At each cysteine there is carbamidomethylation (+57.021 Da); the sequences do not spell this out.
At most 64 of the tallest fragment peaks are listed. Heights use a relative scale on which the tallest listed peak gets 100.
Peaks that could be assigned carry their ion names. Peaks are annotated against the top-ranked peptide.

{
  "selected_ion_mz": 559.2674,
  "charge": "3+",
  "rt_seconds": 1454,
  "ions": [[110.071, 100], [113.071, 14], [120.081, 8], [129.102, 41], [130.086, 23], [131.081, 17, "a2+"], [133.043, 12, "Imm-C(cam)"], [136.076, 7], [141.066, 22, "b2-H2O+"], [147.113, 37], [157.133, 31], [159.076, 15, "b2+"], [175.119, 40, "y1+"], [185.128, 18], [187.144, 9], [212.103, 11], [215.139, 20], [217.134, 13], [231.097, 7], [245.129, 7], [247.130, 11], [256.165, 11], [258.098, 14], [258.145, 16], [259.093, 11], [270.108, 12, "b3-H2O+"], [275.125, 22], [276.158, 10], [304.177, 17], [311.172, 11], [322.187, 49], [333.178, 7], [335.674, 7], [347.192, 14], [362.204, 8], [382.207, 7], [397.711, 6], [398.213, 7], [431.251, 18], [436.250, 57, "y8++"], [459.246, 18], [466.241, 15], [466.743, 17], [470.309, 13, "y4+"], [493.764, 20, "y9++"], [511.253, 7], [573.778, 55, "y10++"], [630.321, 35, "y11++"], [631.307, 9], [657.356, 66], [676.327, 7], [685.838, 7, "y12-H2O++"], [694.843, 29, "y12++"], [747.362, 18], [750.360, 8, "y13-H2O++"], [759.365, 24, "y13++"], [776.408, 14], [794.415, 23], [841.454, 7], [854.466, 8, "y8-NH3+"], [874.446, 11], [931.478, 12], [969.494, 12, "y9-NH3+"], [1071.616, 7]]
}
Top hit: GTEEICN(+0.98)GGMRPVVR 99%
Theoretical neutral mass: 1674.7818 Da | Mass error: -0.8 ppm | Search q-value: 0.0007 | Protein's organism: Homo sapiens | Precursor neutral mass: 1674.780 Da | Stretches of unproven order: G1-T2, G8-R11, P12-V14

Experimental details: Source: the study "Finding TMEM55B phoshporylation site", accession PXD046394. Taxon: Homo sapiens. Sample conditions: strain: U2OS; material: cells; genotype: TMEM55B wild type-GFP expression (adenovirus); extract: GFP pull-down, gel band, chymotrypsin digest. Fragment spectra were generated by HCD and measured on Orbitrap Fusion Lumos.